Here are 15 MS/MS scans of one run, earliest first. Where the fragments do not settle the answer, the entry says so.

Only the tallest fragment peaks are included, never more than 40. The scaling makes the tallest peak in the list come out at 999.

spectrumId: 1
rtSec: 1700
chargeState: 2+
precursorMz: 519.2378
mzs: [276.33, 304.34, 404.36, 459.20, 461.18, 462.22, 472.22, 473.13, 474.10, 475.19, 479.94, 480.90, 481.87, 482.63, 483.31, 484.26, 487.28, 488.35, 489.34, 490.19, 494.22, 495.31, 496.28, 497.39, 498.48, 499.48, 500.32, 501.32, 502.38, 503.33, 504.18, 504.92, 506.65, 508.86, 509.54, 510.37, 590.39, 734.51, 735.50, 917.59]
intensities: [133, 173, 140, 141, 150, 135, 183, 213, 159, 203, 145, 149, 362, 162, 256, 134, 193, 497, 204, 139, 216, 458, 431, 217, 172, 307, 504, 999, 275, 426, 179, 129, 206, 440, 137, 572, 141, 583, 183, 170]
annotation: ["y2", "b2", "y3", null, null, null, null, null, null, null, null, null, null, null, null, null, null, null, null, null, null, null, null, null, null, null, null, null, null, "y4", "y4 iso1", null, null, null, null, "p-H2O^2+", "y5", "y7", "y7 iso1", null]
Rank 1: C[Propionamide]EGSSVQTR
Confidence in the match: 70%

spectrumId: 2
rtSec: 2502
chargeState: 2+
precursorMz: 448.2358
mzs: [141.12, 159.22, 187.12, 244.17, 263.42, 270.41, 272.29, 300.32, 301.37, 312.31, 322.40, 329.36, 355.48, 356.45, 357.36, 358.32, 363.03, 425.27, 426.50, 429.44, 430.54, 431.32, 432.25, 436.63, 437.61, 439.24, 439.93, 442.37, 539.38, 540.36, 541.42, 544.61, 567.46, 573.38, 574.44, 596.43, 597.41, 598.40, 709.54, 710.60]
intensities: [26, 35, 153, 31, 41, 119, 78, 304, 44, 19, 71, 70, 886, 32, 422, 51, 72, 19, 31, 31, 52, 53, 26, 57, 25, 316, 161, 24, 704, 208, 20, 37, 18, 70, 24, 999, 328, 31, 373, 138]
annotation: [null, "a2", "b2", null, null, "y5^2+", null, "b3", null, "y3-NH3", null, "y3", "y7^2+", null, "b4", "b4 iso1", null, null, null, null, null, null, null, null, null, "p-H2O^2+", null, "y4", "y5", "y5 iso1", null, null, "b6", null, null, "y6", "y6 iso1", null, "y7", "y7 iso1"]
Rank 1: GEIGPP[Oxidation]GPR
Confidence in the match: 75%

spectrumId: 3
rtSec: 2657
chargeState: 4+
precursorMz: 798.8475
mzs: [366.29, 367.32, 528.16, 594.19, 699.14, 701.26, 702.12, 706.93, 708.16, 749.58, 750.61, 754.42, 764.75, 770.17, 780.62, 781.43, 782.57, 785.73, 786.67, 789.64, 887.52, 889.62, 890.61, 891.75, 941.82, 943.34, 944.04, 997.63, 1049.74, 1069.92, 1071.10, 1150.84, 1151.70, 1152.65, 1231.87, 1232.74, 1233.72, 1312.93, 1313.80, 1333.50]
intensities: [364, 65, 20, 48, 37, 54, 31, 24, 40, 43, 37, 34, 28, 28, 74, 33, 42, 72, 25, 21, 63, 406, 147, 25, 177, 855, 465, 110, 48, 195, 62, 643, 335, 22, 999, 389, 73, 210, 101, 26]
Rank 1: unknown

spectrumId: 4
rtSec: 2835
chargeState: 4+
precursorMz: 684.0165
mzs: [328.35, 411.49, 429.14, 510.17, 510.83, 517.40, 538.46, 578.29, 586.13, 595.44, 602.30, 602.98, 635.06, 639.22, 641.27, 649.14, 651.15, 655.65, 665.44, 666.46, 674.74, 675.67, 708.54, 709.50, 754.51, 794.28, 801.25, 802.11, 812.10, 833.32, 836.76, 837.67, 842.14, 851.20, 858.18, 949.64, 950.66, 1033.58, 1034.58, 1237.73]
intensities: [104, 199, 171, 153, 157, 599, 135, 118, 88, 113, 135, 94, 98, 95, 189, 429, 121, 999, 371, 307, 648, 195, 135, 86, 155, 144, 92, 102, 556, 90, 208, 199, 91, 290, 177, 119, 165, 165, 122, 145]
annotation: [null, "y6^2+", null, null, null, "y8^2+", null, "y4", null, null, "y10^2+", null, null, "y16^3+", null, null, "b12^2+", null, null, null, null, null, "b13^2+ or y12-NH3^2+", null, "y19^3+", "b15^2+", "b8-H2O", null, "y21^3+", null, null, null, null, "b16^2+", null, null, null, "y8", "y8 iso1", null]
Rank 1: DGKGDAC[Carbamidomethyl]DHDDDNDGIPDDKD[Methyl]NC[Carbamidomethyl]R
Confidence in the match: 25%
Also possible: DGKGDAC[Carbamidomethyl]DHDDDNDGIPDD[Methyl]KDNC[Carbamidomethyl]R (prob. 5%)

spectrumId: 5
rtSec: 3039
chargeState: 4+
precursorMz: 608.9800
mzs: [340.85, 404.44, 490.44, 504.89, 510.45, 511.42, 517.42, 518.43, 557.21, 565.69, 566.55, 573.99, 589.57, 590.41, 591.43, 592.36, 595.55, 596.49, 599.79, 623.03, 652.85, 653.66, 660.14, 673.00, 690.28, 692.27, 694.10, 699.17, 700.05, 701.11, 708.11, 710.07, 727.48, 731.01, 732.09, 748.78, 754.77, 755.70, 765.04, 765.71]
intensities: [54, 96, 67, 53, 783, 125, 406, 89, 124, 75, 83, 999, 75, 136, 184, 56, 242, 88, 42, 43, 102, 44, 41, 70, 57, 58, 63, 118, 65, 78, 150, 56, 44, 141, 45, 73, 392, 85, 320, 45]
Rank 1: no confident match

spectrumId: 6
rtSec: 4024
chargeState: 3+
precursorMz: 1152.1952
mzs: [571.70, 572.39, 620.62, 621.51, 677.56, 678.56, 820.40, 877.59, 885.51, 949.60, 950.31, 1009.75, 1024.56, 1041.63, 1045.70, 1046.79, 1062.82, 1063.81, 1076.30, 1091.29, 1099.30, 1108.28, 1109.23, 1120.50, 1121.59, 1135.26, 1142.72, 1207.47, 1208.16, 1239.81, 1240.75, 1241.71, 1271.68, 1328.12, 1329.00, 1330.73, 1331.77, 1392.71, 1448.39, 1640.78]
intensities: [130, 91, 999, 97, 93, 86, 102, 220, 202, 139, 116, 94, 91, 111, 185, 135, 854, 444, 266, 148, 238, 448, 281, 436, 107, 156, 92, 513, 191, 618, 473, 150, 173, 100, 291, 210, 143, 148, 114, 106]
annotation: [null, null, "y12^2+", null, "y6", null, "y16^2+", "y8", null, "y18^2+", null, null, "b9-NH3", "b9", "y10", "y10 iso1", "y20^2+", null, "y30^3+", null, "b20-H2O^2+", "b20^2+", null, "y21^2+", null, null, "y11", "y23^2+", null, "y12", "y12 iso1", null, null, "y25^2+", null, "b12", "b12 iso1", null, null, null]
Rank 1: EVAENQQNQSSDPEEEKGSQPPPAAESQSSLR with an M+1 precursor
Confidence in the match: 35%
Also possible: EVAENQQNQSSDPEEEKGSQ[Deamidated]PPPAAESQSSLR (prob. 35%)

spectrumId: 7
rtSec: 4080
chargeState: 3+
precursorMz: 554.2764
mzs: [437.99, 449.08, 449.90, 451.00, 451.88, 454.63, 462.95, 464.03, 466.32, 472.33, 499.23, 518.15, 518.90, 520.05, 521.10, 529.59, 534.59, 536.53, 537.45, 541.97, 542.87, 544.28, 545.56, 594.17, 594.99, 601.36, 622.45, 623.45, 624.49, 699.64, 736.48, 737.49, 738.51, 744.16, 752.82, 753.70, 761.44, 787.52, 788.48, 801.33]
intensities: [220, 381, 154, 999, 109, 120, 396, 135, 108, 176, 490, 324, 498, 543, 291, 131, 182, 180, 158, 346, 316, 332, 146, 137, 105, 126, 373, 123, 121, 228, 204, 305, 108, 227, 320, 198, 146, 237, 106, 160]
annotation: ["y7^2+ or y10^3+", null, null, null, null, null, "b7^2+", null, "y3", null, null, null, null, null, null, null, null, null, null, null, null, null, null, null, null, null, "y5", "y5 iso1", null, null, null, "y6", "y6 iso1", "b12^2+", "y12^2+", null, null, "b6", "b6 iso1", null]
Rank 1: RPPLC[Carbamidomethyl]YHN[Deamidated]GVQYR
Confidence in the match: 80%
Also possible: RPPLC[Carbamidomethyl]YHNGVQYR with an M+1 precursor (prob. 10%)

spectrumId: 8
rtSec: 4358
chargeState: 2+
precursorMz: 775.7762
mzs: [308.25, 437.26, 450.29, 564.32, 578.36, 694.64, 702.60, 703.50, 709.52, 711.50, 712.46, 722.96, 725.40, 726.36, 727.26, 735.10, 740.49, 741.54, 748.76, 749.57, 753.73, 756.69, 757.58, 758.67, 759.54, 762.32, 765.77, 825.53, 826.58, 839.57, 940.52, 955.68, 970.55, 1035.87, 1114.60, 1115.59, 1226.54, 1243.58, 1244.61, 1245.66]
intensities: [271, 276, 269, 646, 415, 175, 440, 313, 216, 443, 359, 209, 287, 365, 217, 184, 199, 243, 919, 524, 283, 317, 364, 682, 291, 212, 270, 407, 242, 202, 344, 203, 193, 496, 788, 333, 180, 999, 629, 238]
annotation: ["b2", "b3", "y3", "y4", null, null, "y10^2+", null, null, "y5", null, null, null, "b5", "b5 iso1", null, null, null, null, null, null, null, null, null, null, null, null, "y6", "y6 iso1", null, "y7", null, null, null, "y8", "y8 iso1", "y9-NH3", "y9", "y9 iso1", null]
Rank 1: FC[Carbamidomethyl]EC[Propionamide]DNFNC[Carbamidomethyl]DR
Confidence in the match: 90%

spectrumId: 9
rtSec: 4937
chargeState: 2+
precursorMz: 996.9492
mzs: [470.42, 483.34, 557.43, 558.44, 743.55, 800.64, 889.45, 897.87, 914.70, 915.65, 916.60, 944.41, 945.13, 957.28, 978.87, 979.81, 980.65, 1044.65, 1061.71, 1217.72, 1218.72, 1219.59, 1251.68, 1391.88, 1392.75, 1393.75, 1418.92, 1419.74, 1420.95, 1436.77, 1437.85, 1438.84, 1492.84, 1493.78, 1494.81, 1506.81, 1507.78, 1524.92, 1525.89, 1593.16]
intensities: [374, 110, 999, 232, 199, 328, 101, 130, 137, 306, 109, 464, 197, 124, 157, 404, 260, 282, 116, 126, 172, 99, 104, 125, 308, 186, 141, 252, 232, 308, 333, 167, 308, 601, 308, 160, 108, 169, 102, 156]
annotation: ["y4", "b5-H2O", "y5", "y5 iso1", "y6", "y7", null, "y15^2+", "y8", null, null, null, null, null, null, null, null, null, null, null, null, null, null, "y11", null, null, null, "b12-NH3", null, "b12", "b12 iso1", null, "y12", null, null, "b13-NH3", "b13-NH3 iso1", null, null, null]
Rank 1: AQTTVTC[Carbamidomethyl]M[Carbamidomethyl]ENGWSPTPR
Confidence in the match: 55%
Also possible: AQTTVTC[Carbamidomethyl]ME[Carbamidomethyl]NGWSPTPR (prob. 20%)

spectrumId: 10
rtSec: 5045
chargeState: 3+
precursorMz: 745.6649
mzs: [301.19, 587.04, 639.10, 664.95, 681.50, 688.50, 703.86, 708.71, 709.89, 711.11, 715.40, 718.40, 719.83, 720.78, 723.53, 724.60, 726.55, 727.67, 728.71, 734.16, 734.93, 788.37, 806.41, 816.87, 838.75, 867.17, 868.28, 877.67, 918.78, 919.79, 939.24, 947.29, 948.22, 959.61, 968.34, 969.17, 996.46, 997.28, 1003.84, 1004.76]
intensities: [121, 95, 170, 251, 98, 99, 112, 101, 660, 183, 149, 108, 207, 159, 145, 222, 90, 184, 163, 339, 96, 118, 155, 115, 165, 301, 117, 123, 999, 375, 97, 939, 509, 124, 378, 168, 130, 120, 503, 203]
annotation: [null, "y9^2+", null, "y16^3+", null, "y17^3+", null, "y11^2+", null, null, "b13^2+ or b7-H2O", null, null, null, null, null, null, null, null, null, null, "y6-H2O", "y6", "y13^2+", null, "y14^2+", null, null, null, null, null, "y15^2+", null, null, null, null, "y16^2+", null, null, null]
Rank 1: GDAVC[Carbamidomethyl]TESGWRPLPSC[Carbamidomethyl]E[Carbamidomethyl]EK
Confidence in the match: 30%
Also possible: GDAVC[Carbamidomethyl]TESGWRPLPSC[Carbamidomethyl]EE[Carbamidomethyl]K (prob. 25%); GD[Carbamidomethyl]AVC[Carbamidomethyl]TESGWRPLPSC[Carbamidomethyl]EEK (prob. 10%)

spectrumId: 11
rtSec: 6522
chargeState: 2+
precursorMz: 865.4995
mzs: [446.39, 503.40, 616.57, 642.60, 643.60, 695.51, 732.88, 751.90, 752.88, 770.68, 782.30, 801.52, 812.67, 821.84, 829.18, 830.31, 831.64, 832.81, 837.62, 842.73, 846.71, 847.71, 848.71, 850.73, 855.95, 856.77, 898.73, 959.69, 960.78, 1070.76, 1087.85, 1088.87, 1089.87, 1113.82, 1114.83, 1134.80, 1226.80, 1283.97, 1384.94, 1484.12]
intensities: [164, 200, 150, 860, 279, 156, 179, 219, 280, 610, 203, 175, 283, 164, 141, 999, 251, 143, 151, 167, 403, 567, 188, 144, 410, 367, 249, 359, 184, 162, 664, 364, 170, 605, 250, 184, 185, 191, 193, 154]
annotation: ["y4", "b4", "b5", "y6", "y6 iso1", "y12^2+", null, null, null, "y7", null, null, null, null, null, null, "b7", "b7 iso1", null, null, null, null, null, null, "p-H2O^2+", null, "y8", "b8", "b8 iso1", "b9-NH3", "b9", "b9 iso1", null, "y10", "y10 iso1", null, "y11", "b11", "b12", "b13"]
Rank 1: ILLYISQQQPVTVAR with an M+1 precursor
Confidence in the match: 90%

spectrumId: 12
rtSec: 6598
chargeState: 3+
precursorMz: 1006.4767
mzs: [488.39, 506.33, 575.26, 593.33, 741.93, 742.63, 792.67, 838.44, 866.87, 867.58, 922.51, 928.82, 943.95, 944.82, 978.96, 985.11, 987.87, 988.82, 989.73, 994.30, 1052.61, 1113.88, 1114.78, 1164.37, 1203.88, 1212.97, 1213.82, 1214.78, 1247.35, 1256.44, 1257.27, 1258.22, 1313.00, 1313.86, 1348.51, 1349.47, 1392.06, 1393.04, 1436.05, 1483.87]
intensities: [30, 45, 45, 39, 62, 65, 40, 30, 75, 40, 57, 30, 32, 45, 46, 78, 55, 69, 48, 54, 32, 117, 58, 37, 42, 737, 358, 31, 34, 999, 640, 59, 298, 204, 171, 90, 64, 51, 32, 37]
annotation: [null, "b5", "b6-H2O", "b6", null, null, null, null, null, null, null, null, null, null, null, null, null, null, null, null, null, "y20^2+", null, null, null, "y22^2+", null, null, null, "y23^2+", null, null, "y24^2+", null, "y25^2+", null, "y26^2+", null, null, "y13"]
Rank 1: M[Oxidation]SSAISPTPEISSETPGYIYSSN[Deamidated]FHAVK
Confidence in the match: 35%

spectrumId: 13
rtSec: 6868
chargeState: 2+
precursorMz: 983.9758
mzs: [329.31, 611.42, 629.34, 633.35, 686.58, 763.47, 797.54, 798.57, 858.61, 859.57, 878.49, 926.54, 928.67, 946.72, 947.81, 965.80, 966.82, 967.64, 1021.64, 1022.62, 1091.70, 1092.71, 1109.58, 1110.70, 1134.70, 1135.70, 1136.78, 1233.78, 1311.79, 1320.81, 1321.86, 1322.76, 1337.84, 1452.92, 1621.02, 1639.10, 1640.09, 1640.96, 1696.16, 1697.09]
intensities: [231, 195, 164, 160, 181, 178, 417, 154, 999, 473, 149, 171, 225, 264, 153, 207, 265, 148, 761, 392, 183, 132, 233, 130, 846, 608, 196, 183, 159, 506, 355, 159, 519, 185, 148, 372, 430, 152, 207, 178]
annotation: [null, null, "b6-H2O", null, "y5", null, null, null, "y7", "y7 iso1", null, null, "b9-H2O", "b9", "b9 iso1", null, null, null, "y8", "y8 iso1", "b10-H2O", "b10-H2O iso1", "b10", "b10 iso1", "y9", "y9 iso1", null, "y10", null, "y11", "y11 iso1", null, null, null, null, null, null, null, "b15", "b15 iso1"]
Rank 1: EGPYSISVLYGDEE[Carbamidomethyl]VPR
Confidence in the match: 10%
Also possible: EGPYSISVLYGDE[Carbamidomethyl]EVPR (prob. 10%); EGPYSISVLYGD[Carbamidomethyl]EEVPR (prob. 5%)

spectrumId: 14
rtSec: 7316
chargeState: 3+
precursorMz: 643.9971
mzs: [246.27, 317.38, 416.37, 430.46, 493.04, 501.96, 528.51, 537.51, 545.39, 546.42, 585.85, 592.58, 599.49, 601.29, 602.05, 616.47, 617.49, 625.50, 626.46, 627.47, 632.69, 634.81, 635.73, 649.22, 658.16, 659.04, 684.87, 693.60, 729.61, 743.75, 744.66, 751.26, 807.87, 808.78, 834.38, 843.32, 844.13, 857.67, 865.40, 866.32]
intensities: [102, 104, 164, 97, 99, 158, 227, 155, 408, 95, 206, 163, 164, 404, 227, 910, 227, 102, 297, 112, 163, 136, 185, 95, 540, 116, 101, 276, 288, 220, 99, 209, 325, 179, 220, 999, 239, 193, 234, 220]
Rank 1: unknown

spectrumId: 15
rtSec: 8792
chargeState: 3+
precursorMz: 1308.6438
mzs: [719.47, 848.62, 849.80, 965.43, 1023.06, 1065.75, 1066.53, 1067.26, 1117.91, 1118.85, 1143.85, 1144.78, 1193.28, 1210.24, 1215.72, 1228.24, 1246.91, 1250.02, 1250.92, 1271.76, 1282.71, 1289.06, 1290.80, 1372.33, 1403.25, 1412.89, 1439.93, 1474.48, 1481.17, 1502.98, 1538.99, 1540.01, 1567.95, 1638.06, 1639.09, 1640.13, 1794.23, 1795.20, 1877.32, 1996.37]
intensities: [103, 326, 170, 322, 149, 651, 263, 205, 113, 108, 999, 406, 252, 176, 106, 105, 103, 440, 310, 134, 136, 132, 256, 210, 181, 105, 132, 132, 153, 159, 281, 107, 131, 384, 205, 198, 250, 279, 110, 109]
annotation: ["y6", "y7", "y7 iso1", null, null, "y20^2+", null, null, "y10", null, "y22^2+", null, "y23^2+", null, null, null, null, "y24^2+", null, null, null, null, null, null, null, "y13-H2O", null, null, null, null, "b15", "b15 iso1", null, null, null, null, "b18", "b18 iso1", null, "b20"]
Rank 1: ALC[Carbamidomethyl]GFTEAAAQAAYLVGVSDPNSQAGQQGLVEPTQFAR with an M+1 precursor
Confidence in the match: 50%

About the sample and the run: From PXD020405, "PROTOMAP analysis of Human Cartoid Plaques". Species sampled: Homo sapiens. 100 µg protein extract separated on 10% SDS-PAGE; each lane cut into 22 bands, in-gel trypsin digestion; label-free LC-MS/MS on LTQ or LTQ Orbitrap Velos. Conditions of this sample: material: carotid atherosclerotic plaque tissue; clinical group: carotid atherosclerosis; method: SDS-PAGE in-gel tryptic digest, label-free LC-MS/MS; fraction: gel band 3. Proteins were cut into peptides with trypsin. Which fragmentation method? CID. Fragments were measured at unit resolution, so match them within 0.5 m/z.